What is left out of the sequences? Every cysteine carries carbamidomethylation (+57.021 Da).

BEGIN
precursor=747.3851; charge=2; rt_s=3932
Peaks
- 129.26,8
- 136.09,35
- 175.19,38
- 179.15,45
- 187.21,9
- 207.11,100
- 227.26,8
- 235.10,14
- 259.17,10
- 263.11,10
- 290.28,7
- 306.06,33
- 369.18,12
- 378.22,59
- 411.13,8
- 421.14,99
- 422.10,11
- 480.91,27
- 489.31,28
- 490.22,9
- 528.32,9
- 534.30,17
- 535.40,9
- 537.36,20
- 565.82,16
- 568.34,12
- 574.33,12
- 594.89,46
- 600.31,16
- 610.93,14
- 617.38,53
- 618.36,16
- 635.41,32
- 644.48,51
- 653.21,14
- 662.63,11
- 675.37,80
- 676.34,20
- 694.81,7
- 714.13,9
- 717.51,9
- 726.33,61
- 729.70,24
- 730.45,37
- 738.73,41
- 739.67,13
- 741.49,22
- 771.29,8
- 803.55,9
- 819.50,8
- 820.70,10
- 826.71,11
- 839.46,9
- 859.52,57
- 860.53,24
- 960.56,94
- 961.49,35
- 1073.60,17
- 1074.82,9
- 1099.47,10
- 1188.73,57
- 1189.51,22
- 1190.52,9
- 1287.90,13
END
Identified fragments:
Imm-Y: 136.09
y1: 175.19
a1: 179.15
b1: 207.11
y2: 290.28
b2: 306.06
b3: 421.14
b3 13C: 422.10
y9^2+: 480.91
y4: 489.31
y4 13C: 490.22
b4: 534.30
y10^2+: 537.36
y11^2+: 594.89
y5-H2O: 600.31
b5-H2O: 617.38
y5: 618.36
b5: 635.41
y12^2+: 644.48
y6: 675.37
y6 13C: 676.34
b6-H2O: 730.45
parent-H2O^2+: 738.73
b7: 819.50
y8: 859.52
y8 13C: 860.53
y9: 960.56
y9 13C: 961.49
y10: 1073.60
y11: 1188.73
Candidate peptides:
* (+43.01)-YVDLTIAGEKADR (prob. 90%)
Modifications: carbamylation on the N-terminus; Elemental formula: C64H104N18O23; Precursor mass error: +2.3 ppm; Share of listed intensity explained: 70%; Residues whose order the peaks leave open: I6-A7, K10-A11

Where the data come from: The sample is from Methylorubrum extorquens PA1. Sample conditions: strain: PA1; material: bacterial cells; setting: in planta (Arabidopsis thaliana phyllosphere). enzyme=trypsin. Tandem mass spectra were obtained on Orbitrap Fusion by means of HCD fragmentation. Fragment masses are of low resolution, good to about 0.5 m/z.